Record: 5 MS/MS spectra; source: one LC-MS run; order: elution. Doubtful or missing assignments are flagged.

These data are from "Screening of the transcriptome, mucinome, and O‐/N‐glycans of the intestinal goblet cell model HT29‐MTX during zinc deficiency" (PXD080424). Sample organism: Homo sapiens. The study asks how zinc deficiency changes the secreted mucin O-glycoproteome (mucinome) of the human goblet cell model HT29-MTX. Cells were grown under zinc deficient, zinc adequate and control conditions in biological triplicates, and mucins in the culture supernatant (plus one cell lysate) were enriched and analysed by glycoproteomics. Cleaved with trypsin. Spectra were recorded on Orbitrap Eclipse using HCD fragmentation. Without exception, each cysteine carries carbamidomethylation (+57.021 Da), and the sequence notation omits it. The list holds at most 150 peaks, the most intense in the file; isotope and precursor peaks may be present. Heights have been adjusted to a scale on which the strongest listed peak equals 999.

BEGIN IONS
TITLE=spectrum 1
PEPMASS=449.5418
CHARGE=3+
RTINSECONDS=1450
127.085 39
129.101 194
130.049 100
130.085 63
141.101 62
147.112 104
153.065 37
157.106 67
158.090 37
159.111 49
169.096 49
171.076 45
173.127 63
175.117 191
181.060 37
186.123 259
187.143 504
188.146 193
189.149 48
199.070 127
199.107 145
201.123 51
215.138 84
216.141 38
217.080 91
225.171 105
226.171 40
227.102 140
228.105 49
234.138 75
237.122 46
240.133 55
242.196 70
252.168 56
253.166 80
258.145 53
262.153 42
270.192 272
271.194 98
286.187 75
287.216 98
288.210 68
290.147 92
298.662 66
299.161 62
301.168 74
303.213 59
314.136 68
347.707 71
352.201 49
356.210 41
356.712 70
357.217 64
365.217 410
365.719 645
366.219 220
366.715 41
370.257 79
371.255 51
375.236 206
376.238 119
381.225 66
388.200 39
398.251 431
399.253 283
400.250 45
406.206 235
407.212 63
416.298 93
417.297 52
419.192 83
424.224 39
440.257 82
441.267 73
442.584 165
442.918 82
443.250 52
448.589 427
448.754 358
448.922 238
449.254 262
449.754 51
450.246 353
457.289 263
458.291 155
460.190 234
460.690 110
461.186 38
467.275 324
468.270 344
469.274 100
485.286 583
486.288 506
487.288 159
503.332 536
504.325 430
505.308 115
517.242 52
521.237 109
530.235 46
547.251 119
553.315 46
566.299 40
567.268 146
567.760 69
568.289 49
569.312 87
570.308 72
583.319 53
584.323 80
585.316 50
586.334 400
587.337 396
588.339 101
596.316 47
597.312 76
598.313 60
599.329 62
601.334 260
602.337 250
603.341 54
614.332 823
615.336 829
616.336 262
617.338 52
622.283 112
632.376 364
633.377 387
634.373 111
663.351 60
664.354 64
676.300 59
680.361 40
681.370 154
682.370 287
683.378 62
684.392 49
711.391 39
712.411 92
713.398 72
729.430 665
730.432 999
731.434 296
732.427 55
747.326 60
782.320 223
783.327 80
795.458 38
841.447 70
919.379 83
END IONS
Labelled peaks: 175.117 -> y1 +R, 262.153 -> y2 +S, 406.206 -> y4 +GS, 521.237 -> y5 +D, 622.283 -> y6 +T, 782.320 -> y7 +C, 919.379 -> y8 +H, 460.190 -> y8²⁺, 567.268 -> y10²⁺ +TL, 158.090 -> y1-NH3, 388.200 -> y4-H2O, 186.123 -> a2, 407.212 -> y4 M+1, 460.690 -> y8²⁺ M+1, 783.327 -> y7 M+1
Match: NVTLHCTDGSSR
Estimated confidence: 90%
Alternative assignments: nothing close

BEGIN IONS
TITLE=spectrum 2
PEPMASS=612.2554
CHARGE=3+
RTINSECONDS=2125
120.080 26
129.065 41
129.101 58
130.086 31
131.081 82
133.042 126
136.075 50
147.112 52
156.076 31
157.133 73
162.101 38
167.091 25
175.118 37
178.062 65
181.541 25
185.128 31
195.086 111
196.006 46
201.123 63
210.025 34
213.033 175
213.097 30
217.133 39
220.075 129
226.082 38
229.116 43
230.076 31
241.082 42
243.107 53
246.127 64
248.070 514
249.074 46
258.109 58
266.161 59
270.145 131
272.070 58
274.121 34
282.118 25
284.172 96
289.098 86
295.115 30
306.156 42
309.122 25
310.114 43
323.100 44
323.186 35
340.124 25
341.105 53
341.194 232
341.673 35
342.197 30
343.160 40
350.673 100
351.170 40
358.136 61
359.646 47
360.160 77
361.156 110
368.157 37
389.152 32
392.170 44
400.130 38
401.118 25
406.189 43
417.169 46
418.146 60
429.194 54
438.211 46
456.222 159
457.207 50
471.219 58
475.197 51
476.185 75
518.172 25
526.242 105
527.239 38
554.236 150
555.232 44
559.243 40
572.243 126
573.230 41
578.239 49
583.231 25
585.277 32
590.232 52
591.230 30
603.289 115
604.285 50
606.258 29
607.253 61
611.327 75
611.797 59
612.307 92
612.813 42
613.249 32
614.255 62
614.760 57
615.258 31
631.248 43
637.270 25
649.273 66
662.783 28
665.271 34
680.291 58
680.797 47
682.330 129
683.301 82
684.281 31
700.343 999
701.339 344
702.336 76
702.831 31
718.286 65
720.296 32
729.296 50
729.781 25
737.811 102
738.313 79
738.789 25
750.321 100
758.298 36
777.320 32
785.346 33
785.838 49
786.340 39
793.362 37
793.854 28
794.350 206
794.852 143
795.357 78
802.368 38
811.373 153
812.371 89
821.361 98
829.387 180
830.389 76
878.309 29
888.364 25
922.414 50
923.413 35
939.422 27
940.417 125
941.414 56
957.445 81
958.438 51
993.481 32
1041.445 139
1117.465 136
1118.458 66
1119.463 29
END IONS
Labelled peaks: no ion series assigned
Match: unknown

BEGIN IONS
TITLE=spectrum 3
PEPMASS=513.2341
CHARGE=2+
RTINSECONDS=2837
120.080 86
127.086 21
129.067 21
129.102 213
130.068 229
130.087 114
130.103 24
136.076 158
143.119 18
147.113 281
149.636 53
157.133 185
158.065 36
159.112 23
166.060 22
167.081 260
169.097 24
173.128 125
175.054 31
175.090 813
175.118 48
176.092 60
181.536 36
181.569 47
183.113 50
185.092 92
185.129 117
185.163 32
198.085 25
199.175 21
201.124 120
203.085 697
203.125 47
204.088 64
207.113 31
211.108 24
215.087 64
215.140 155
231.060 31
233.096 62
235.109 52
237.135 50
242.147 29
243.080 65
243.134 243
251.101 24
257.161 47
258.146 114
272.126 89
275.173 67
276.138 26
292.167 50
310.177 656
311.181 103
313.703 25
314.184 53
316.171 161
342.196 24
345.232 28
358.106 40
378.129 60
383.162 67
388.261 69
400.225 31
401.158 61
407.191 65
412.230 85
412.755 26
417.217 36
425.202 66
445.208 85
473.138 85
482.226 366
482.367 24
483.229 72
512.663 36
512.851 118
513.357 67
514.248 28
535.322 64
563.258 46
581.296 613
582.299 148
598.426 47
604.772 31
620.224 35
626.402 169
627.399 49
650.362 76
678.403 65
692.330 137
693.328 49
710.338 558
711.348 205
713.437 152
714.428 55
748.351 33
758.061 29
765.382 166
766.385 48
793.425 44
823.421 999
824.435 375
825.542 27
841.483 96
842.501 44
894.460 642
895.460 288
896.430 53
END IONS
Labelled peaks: 147.113 -> y1 +K, 275.173 -> y2 +Q, 388.261 -> y3 +L, 535.322 -> y4 +F, 650.362 -> y5 +D, 765.382 -> y6 +D, 896.430 -> y7 +M, 129.102 -> y1-H2O, 130.087 -> y1-NH3, 257.161 -> y2-H2O, 258.146 -> y2-NH3, 748.351 -> y6-NH3, 243.080 -> b2-H2O, 358.106 -> b3-H2O, 473.138 -> b4-H2O, 233.096 -> a2, 120.080 -> F immonium, 130.103 -> y1-H2O M+1, 766.385 -> y6 M+1
Match: EMDDFLQK
Estimated confidence: 90%
Alternative assignments: nothing close
Further peaks fit a co-eluting peptide: MALEVGDYK (2+), giving 203.085 -> b2, 310.177 -> y2, 316.171 -> b3, 425.202 -> y3, 482.226 -> y4, 581.296 -> y5, 710.338 -> y6, 823.421 -> y7, 894.460 -> y8

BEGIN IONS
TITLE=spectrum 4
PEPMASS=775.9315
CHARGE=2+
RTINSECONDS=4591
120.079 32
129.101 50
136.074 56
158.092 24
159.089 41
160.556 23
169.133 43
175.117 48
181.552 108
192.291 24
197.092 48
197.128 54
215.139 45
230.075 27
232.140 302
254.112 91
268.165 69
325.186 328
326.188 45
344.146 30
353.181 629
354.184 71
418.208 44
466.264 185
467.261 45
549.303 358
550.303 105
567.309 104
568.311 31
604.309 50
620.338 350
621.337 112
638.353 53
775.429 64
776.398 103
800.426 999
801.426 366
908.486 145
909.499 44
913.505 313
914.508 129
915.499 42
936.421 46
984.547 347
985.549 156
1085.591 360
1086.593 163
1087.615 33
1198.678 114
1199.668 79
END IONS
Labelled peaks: no ion series assigned
Match: no peptide assigned

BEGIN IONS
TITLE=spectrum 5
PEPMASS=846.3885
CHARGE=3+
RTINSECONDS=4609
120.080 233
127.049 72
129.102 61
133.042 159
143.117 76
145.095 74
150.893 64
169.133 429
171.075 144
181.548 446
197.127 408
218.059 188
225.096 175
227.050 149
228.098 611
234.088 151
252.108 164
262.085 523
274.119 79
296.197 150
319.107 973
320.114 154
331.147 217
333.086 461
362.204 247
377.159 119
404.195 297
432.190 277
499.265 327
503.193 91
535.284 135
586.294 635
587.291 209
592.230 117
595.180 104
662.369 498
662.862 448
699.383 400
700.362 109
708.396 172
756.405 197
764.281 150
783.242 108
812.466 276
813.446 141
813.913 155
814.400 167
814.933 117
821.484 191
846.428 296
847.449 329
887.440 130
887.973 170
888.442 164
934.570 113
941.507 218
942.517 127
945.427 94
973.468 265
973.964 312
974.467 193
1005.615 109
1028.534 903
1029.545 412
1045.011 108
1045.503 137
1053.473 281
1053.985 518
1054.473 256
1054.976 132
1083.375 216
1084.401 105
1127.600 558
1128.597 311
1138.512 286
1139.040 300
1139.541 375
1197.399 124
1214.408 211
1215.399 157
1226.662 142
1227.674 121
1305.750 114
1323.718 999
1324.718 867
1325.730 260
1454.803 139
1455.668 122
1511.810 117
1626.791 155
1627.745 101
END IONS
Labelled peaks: no ion series assigned
Match: no peptide assigned
A peptide near this m/z would explain some peaks: TCGLCGDFNGMPVVSELLSHNTK (3+), giving 262.085 -> b2, 319.107 -> b3, 362.204 -> y3, 432.190 -> b4, 499.265 -> y4, 586.294 -> y5, 699.383 -> y6, 812.466 -> y7, 941.507 -> y8, 1028.534 -> y9, 1127.600 -> y10